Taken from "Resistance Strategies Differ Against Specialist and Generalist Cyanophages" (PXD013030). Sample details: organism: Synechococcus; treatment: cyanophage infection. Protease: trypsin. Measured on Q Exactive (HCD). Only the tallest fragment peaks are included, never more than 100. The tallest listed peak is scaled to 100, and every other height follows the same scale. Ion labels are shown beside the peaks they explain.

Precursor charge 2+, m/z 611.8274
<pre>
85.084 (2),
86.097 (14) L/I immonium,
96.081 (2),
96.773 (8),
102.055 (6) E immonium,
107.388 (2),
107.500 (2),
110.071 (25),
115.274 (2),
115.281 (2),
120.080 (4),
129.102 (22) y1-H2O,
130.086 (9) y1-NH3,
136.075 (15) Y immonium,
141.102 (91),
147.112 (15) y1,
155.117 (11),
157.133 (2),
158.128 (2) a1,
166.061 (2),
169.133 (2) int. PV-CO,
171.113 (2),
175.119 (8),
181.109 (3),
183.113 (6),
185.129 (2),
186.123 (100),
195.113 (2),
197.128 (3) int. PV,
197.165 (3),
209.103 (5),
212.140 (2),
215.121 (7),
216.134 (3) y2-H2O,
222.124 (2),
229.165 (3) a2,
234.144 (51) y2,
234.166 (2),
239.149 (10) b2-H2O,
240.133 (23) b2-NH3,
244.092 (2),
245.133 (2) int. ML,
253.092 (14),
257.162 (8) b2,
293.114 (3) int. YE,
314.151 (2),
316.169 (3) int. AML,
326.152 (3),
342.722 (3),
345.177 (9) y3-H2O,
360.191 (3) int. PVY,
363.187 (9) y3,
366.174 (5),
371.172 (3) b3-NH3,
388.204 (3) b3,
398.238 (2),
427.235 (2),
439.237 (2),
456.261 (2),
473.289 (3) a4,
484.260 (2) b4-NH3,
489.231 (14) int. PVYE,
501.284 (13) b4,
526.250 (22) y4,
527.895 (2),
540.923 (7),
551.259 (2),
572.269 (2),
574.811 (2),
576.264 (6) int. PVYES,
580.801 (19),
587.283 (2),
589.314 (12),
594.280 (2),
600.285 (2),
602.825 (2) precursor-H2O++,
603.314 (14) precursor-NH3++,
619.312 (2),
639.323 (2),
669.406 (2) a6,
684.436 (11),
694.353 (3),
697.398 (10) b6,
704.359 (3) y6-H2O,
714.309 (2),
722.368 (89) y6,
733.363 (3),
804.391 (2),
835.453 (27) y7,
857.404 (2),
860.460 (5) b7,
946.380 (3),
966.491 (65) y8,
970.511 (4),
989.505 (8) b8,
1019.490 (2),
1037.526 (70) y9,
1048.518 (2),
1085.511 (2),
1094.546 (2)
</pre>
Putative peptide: K[Carbamidomethyl]AMLPVYESK
Posterior probability: 55%
Runners-up: [Carbamidomethyl]-KAMLPVYESK 35%
Positional isomers that this scan does not fully resolve.